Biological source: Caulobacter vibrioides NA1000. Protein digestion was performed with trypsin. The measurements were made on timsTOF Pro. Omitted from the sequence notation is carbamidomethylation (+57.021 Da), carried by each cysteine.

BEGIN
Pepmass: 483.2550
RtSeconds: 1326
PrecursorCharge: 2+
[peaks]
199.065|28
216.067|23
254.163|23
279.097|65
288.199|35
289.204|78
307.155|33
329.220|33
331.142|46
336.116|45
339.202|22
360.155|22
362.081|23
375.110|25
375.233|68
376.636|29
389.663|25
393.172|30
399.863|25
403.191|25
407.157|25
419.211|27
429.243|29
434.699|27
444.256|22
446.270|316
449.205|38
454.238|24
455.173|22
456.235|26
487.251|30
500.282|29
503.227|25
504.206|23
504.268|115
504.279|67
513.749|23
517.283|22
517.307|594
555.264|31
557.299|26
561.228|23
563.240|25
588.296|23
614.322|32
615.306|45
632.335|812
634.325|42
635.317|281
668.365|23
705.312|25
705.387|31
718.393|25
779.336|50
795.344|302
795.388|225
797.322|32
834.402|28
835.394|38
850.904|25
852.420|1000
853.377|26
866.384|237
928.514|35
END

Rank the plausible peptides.
LGYDAATVR, probability 99%

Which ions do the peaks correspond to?
mz,ion
852.420,y8
632.335,y6
517.307,y5
446.270,y4
795.388,y7
375.233,y3
279.097,internal-YD
336.116,internal-GYD
615.306,y6-NH3
449.205,b4
835.394,y8-NH3
614.322,y6-H2O
500.282,y5-NH3
429.243,y4-NH3
834.402,y8-H2O
407.157,internal-GYDA

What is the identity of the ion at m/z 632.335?
The ion y6 gives the peak at m/z 632.335; it corresponds to the last 6 residues (DAATVR), charge 1+.

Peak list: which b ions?
b4.

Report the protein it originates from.
TetR-family transcriptional regulator (CCNA_00811, A0A0H3C7V1), residues 41 to 49.

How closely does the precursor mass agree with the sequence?
The error is -2.4 ppm relative to the theoretical m/z of 483.2562.